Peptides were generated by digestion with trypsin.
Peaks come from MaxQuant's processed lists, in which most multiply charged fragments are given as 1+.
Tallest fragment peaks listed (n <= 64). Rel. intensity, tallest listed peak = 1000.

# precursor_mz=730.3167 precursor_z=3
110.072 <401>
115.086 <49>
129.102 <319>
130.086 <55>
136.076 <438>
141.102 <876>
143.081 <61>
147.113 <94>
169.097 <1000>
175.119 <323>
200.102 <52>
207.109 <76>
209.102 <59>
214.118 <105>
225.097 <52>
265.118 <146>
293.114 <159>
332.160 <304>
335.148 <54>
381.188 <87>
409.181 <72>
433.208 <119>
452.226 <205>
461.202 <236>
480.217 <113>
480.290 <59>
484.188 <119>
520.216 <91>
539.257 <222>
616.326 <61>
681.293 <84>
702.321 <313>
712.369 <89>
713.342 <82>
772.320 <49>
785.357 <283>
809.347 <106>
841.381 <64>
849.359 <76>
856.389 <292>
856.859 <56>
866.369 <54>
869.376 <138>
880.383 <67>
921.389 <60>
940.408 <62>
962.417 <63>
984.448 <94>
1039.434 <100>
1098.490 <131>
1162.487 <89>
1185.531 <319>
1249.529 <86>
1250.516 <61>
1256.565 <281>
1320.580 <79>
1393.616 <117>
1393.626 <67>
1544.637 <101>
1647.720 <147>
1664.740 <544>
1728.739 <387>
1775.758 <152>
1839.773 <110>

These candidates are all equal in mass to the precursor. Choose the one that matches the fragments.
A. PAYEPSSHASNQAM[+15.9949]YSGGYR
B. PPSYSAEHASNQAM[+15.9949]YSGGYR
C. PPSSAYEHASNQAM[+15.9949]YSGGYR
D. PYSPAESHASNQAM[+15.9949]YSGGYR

Option A, PAYEPSSHASNQAM[+15.9949]YSGGYR. The number of matched b and y ions is 15 for A, 10 for B, 10 for C and 12 for D.

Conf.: 99%
Peaks accounted for:
110.072 imm(H)
136.076 imm(Y)
141.102 a2
169.097 b2
175.119 y1
200.102 int. QA
209.102 int. HA
225.097 int. SH
265.118 int. YE-CO
293.114 int. YE
332.160 b3
409.181 int. PSSH
433.208 a4
452.226 y4
461.202 b4
480.217 int. PSSHA
539.257 y5
702.321 y6
785.357 y7-CH4SO
841.381 a8
849.359 y7
869.376 b8
940.408 b9
984.448 y9-CH4SO
1098.490 y10-CH4SO
1162.487 y10
1185.531 y11-CH4SO
1249.529 y11
1256.565 y12-CH4SO
1320.580 y12
1393.626 y13-CH4SO
1544.637 y14
1664.740 y16-CH4SO
1728.739 y16
1839.773 y17-H2O